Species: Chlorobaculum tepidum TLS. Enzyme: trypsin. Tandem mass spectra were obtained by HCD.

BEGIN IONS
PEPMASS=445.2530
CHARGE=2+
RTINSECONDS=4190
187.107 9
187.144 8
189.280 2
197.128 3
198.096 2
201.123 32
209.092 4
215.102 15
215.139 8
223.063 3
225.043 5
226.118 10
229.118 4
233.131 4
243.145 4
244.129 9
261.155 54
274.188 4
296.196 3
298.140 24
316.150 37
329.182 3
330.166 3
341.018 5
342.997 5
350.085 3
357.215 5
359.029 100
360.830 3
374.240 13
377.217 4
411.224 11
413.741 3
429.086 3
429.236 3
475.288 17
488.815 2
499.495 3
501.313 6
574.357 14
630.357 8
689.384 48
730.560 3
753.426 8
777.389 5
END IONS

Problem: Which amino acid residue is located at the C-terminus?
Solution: K = lysine.

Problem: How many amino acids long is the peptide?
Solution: Residue count: 8.

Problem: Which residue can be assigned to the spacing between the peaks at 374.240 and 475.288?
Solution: The observed gap, 101.048, agrees with the residue mass of threonine (T), 101.048.

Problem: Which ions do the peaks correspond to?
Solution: DV-CO internal = 187.11, TI-CO internal = 187.14, TI-H2O internal = 197.13, b_2 = 201.12, DV internal = 215.10, TI internal = 215.14, LD internal = 229.12, y_2-H2O = 243.15, y_2-NH3 = 244.13, y_2 = 261.16, b_3-H2O = 298.14, b_3 = 316.15, TIN internal = 329.18, y_3-NH3 = 357.22, y_3 = 374.24, LDVT internal = 429.24, y_4 = 475.29, y_5 = 574.36, y_6 = 689.38

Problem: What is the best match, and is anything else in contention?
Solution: SLDVTINK
Posterior probability: 99%

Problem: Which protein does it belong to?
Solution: Protein TolB homolog (CT0636, Q8KEQ0), residues 64 to 71.